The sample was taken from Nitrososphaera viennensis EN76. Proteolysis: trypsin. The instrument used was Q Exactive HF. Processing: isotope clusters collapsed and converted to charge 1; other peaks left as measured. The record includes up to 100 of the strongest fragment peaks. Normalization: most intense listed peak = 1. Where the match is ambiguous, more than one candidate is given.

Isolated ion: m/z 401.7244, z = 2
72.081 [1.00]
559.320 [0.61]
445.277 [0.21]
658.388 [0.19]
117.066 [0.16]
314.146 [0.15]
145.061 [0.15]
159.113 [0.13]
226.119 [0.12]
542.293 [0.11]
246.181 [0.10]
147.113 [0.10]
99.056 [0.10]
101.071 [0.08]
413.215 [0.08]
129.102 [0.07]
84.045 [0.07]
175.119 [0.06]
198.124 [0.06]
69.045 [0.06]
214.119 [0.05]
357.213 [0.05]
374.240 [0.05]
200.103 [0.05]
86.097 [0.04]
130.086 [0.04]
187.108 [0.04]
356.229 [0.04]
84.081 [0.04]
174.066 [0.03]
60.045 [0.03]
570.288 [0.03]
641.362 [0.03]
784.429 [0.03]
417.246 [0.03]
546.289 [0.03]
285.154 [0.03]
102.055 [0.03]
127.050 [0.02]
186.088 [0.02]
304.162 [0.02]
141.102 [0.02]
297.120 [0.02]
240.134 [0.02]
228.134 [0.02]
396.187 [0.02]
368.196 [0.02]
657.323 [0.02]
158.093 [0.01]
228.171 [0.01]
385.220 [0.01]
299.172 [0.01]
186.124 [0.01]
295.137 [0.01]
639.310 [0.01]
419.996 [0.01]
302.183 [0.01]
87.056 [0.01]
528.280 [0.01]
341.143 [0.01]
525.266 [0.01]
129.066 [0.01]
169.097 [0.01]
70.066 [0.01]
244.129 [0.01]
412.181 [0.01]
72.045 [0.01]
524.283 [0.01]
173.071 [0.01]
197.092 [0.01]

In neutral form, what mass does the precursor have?
The expression (m/z − 1.00728) × 2 evaluates to 801.434 Da.

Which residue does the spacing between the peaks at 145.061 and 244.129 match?
The observed gap, 99.068, agrees with the residue mass of valine (V), 99.068.

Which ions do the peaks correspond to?
147.113 y1+ +K, 246.181 y2+ +V, 374.240 y3+ +Q, 445.277 y4+ +A, 559.320 y5+ +N, 658.388 y6+ +V, 145.061 b2+ +GS, 244.129 b3+ +V, 129.102 y1-H2O+, 130.086 y1-NH3+, 228.171 y2-H2O+, 356.229 y3-H2O+, 357.213 y3-NH3+, 542.293 y5-NH3+, 641.362 y6-NH3+, 127.050 b2-H2O+, 226.119 b3-H2O+, 341.143 b4-NH3+, 412.181 b5-NH3+, 639.310 b7-NH3+, 117.066 a2+, 158.093 int NA-CO, 159.113 int SV-CO, 169.097 int SV-H2O, 186.088 int NA, 186.124 int VN-CO, 187.108 int SV, 200.103 int AQ, 214.119 int VN, 228.134 int QV, 285.154 int VNA, 299.172 int AQV, 314.146 int NAQ, 413.215 int VNAQ, 60.045 Imm-S, 72.081 Imm-V, 84.045 Imm-Q-NH3, 84.081 Imm-K-NH3, 87.056 Imm-N, 101.071 Imm-Q

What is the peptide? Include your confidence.
GSVNAQVK, 99%